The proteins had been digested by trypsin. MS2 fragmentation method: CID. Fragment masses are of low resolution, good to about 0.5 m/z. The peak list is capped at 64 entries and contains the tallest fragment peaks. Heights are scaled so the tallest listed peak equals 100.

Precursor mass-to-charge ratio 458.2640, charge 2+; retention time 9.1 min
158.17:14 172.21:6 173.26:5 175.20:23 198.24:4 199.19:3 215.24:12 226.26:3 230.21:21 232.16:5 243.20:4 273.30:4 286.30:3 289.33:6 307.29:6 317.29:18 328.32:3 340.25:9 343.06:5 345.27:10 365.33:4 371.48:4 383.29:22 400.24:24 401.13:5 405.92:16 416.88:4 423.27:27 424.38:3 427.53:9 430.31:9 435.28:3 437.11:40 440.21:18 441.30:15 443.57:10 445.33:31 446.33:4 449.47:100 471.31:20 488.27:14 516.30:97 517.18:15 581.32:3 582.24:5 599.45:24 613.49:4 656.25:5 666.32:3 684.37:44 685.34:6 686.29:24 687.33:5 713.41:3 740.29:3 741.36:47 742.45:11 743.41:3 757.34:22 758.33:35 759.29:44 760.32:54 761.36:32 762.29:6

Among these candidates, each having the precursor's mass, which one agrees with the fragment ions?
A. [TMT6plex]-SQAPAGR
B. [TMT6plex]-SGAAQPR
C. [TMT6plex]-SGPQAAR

A ([TMT6plex]-SQAPAGR).

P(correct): 0.98
Fragment ions:
449.47	precursor-H2O^2
516.30	b3
741.36	b6
684.37	b5
445.33	b2
400.24	y4
599.45	y6
175.20	y1
471.31	y5
317.29	b1
517.18	b3 M+1
488.27	a3
158.17	y1-NH3
215.24	y2-NH3
742.45	b6 M+1
685.34	b5 M+1
289.33	a1
401.13	y4 M+1
582.24	y6-NH3
232.16	y2
613.49	b4
446.33	b2 M+1
713.41	a6
666.32	b5-H2O
581.32	y6-H2O